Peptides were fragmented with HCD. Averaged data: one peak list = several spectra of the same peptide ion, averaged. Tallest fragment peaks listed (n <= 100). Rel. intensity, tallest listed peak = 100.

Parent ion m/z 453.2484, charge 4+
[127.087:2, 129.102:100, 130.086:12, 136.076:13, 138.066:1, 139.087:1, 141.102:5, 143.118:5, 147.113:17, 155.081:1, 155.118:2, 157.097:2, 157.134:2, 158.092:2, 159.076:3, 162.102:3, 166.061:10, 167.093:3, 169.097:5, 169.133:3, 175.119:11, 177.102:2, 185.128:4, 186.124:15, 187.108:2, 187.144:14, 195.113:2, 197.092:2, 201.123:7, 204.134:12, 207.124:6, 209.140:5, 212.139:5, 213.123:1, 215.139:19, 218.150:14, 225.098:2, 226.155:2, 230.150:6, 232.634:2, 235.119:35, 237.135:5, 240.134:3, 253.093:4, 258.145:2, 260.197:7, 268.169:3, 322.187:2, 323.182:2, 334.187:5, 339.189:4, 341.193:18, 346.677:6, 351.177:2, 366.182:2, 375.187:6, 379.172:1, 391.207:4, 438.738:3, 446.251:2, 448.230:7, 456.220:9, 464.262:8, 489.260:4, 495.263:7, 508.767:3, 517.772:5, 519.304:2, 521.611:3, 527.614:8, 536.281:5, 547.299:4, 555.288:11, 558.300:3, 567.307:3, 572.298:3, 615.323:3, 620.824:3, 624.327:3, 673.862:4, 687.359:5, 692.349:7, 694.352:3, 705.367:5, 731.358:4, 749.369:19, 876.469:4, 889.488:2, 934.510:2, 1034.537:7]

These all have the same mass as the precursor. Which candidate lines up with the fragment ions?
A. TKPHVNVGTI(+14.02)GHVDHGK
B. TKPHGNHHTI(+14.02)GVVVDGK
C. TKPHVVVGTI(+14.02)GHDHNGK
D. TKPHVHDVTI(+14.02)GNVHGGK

Answer: A

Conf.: 0.99
Explained peaks: 129.102: y1-H2O, 130.086: y1-NH3, 147.113: y1, 186.124: y2-H2O, 187.108: y2-NH3, 204.134: y2, 212.139: b2-H2O, 213.123: b2-NH3, 230.150: b2, 232.634: b4(2+), 240.134: int VGT-H2O, 258.145: int VGT, 322.187: int I(+14.02)GH, 323.182: y3-H2O, 334.187: int PHV, 339.189: b6(2+), 341.193: y3, 346.677: y6(2+), 351.177: int HVN, 366.182: y7-H2O(2+), 375.187: y7(2+), 438.738: y8(2+), 446.251: b4-H2O, 448.230: int PHVN, 456.220: y4, 464.262: b4, 489.260: y9(2+), 495.263: y14(3+), 508.767: y10-H2O(2+), 517.772: y10(2+), 527.614: y15(3+), 536.281: b15(3+), 547.299: int PHVNV, 555.288: y5, 558.300: y11-H2O(2+), 567.307: y11(2+), 615.323: y12-H2O(2+), 624.327: y12(2+), 673.862: y13(2+), 692.349: y6, 731.358: y7-H2O, 749.369: y7, 876.469: y8, 934.510: b9, 1034.537: y10